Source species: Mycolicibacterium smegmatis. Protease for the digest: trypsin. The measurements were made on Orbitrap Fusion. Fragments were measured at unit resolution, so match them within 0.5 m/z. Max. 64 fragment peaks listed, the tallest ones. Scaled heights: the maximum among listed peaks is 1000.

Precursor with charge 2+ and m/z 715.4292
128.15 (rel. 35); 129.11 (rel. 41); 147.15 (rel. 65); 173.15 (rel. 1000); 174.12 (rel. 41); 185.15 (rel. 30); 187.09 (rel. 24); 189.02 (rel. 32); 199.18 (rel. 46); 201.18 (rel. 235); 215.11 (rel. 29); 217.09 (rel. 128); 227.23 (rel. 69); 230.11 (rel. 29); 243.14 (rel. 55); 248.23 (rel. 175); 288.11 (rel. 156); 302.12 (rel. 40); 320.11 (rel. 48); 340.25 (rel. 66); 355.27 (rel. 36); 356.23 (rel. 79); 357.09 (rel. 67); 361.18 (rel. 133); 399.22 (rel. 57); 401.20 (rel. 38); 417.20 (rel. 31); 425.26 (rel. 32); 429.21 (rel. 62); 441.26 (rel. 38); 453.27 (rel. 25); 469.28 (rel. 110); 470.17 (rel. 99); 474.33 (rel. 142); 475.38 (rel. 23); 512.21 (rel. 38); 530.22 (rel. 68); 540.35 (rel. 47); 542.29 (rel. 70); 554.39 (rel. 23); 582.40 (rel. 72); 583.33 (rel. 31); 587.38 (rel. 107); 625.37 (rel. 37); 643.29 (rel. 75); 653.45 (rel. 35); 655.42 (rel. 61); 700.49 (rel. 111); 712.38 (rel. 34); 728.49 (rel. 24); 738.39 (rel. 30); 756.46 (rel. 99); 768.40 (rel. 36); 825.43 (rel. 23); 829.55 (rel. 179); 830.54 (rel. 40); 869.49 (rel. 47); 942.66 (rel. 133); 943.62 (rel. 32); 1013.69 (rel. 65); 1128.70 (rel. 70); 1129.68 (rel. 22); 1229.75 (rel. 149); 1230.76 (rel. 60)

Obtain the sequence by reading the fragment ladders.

The neutral mass is 1428.844 Da for the 2+ precursor at m/z 715.4292.

y series, read from the C-terminus, beginning at water plus a proton (19.018):
y1 147.15: +128.13 = K/Q
y2 248.23: +101.08 = T
y3 361.18: +112.95 = L/I
y4 474.33: +113.15 = L/I
y5 587.38: +113.05 = L/I
y6 700.49: +113.11 = L/I
y7 829.55: +129.06 = E
y8 942.66: +113.11 = L/I
y9 1013.69: +71.03 = A
y10 1128.70: +115.01 = D
y11 1229.75: +101.05 = T
Gap between the last y ion and the whole peptide (MH+): 200.10 = a gap, perhaps A + E, or L/I + S, or T + V

b ions: N-terminus first, starting mass one proton (1.007):
b2 201.18: +200.17 = a gap, perhaps A + E, or L/I + S, or T + V
b3 302.12: +100.94 = T
b4 417.20: +115.08 = D

Sequence with mass gaps: [200.17]TDALELLLLT(K/Q). Each L may be isoleucine.

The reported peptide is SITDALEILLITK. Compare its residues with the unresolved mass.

200.17: SI, 200.116 by calculation
Peptide mass: 1428.844 Da (calculated).

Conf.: very strong
Annotated peaks:
147.15 → y1
248.23 → y2
361.18 → y3
474.33 → y4
587.38 → y5
700.49 → y6
829.55 → y7
942.66 → y8
1013.69 → y9
1128.70 → y10
1229.75 → y11
201.18 → b2
302.12 → b3
417.20 → b4
129.11 → y1-H2O
230.11 → y2-H2O
399.22 → b4-H2O
712.38 → b7-H2O
825.43 → b8-H2O
173.15 → a2
475.38 → y4 M+1
830.54 → y7 M+1
943.62 → y8 M+1
1129.68 → y10 M+1
1230.76 → y11 M+1